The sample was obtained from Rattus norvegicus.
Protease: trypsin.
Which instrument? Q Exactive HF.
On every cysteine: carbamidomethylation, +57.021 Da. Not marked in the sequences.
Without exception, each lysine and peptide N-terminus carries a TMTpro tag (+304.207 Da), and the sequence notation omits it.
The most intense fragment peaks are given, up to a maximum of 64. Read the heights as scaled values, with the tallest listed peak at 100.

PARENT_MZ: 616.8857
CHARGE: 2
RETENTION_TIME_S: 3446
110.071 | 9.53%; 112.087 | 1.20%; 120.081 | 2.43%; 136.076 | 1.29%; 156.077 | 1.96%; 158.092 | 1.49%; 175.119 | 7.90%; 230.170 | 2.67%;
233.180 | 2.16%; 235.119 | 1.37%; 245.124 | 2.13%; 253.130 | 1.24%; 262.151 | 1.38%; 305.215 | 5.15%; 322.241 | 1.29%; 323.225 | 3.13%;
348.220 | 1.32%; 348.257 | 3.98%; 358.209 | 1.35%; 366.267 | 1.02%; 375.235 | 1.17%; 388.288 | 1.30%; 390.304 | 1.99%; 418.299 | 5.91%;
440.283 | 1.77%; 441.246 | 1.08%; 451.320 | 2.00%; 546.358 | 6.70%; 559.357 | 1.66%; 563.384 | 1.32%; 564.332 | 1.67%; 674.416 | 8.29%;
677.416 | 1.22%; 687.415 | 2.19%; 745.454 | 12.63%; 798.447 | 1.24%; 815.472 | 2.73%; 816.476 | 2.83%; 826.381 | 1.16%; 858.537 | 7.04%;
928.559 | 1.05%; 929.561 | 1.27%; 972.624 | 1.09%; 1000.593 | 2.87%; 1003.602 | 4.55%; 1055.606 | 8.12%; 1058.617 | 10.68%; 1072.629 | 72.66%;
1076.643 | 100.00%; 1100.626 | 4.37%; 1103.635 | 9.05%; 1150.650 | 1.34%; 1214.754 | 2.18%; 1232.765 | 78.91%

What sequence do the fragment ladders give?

Precursor record: m/z 616.8857 | charge 2+ | neutral mass 1231.757 Da.

y series, reading in from the C-terminus, initial value water plus a proton (19.018):
y1 175.119: +156.101 = R
y2 262.151: +87.032 = S
y3 375.235: +113.084 = L/I
y5 559.357: +184.122 = a mass that would fit A + L/I
y6 687.415: +128.058 = Q
y7 815.472: +128.057 = Q
Last y -> MH+ (whole peptide): 417.29 = L/I with the terminal +304.21

The b-ion series, read from the N-terminus, with a start of 1.007 (one proton):
b1 418.299: +417.292 = L/I with the terminal +304.21
b2 546.358: +128.059 = Q
b3 674.416: +128.058 = Q
b4 745.454: +71.038 = A
b5 858.537: +113.083 = L/I
Spacing between the final b ion and MH+ minus water: 356.22 = a gap (residues unknown)

Match = LQQALLSR, mass (calc.) = 1231.757 Da. These steps cannot tell L from I.

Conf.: confident
Annotated peaks:
  112.087 imm(R-NH3)
  158.092 y1-NH3
  175.119 y1
  245.124 y2-NH3
  262.151 y2
  305.215 intact tag
  358.209 y3-NH3
  375.235 y3
  390.304 a1
  418.299 b1
  546.358 b2
  559.357 y5
  674.416 b3
  687.415 y6
  745.454 b4
  798.447 y7-NH3
  815.472 y7
  816.476 y7 13C
  858.537 b5
  1232.765 prec